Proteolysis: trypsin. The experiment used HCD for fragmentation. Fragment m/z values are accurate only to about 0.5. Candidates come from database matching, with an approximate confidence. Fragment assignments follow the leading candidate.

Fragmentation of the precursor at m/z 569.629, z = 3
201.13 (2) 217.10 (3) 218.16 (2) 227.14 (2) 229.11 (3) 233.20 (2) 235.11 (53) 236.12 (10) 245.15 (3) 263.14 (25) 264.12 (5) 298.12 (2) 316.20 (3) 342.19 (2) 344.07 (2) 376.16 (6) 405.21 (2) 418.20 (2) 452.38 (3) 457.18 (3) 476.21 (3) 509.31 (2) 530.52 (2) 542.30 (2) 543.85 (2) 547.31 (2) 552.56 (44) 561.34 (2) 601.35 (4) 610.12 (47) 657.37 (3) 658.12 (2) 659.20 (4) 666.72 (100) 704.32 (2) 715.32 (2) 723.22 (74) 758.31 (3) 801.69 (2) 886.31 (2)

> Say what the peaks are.
m/z 418.20: y3 +SRR
m/z 547.31: y4 +E
m/z 452.38: y7 2+ +QVE
m/z 552.56: y9 2+ +SL
m/z 610.12: y10 2+ +D
m/z 666.72: y11 2+ +I
m/z 723.22: y12 2+ +I
m/z 263.14: b2 +DF
m/z 376.16: b3 +I
m/z 659.20: y5-NH3
m/z 235.11: a2

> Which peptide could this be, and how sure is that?
DFIIDSLQVEESRR (high)

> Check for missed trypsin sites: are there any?
Missed cleavages: 1; C-terminal to R13.

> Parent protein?
Indole-3-glycerol phosphate synthase (trpC, A3F3E8), residues 108 to 121.

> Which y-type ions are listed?
y3, y4, y7, y9, y10, y11 and y12.

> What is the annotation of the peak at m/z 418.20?
Peak m/z 418.20 -> y3: the last 3 residues (SRR), charge 1+.